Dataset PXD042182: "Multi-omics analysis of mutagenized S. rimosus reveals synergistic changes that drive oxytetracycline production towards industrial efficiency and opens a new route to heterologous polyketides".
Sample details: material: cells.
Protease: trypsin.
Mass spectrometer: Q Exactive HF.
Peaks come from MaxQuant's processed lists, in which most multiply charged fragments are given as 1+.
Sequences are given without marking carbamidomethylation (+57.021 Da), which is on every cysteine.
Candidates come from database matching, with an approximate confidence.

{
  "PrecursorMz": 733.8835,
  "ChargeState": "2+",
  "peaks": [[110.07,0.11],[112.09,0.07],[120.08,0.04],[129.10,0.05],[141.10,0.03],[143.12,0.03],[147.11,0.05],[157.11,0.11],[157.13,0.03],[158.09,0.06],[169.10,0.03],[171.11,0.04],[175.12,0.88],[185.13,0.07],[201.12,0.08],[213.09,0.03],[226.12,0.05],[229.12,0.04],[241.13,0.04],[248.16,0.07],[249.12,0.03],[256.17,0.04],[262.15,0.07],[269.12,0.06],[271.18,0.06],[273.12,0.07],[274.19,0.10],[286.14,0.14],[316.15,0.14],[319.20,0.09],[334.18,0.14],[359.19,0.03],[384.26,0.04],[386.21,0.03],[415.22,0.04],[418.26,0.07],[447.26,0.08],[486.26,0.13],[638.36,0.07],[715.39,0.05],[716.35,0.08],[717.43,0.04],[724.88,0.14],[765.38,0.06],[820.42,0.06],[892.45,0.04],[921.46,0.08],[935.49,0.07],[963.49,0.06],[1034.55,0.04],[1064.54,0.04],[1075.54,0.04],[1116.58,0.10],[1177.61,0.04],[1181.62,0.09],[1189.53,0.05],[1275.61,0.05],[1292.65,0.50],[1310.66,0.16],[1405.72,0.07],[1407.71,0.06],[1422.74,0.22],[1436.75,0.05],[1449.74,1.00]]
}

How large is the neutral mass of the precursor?
1465.752 Da, where the mass equals 2 times (m/z − 1.00728).

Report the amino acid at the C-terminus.
Arginine, symbol R.

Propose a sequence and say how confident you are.
REFITSSAATLDR
Confidence: secure

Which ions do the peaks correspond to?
[(175.12, "y1"), (1292.65, "b12"), (1310.66, "y12"), (724.88, "precursor-H2O++"), (157.11, "y1-H2O"), (1181.62, "y11"), (201.12, "internal-LD-CO"), (921.46, "y9"), (112.09, "imm. R-NH3"), (273.12, "y2-NH3"), (935.49, "a9"), (158.09, "y1-NH3"), (963.49, "b9"), (820.42, "y8"), (269.12, "b2-NH3"), (1275.61, "b12-NH3"), (120.08, "imm. F"), (1177.61, "b11"), (229.12, "internal-LD"), (1064.54, "b10"), (1034.55, "y10"), (892.45, "b8"), (386.21, "y3-NH3")]

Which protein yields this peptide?
DNA topoisomerase (ATP-hydrolyzing) (gyrB2, A0ABY3YWQ7), residues 689 to 701.